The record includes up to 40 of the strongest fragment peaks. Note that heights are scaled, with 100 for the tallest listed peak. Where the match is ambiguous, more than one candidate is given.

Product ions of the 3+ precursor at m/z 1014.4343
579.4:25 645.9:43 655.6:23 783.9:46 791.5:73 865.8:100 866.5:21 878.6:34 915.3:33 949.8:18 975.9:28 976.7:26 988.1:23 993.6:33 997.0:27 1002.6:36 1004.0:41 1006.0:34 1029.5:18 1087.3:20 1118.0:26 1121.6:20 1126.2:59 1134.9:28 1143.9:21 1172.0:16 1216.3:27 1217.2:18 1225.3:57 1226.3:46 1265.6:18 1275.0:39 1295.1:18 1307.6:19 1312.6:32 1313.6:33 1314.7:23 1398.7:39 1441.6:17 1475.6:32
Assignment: DNTYVYDLDNVYC[+57.0215]VWENSPDFEAGR
Estimated probability: 0.99
Also possible: none in contention
Formula: C134H185N33O47S | Error: -0.3 ppm | Order taken from the database: D1-Y4, D7-L8, D9-N10, C13-V14, E16-N17, P19-D20, F21-R25
Fragment matches:
579.4 25 y5
645.9 43 ?
655.6 23 ?
783.9 46 y13(2+)
791.5 73 y7
865.8 100 y14(2+)
866.5 21 ?
878.6 34 y8
915.3 33 y15(2+)
949.8 18 ?
975.9 28 ?
976.7 26 ?
988.1 23 ?
993.6 33 ?
997.0 27 ?
1002.6 36 ?
1004.0 41 ?
1006.0 34 ?
1029.5 18 y17(2+)
1087.3 20 ?
1118.0 26 ?
1121.6 20 y10
1126.2 59 b18(2+)
1134.9 28 ?
1143.9 21 y19(2+)
1172.0 16 ?
1216.3 27 y20-H2O(2+)
1217.2 18 ?
1225.3 57 y20(2+)
1226.3 46 ?
1265.6 18 ?
1275.0 39 y21(2+)
1295.1 18 ?
1307.6 19 y11
1312.6 32 b11
1313.6 33 b11 13C
1314.7 23 ?
1398.7 39 ?
1441.6 17 ?
1475.6 32 b12

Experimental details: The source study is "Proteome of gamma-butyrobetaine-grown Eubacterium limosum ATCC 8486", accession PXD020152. organism=Eubacterium limosum. The sample: strain: ATCC 8486; genome: CP019962.1; material: cells; treatment: gamma-butyrobetaine as growth substrate; dose: 50 mM; medium: defined anaerobic low salt medium. Proteolysis: trypsin. Data were collected on Orbitrap Fusion. Expect fragment mass errors of up to 0.5 m/z.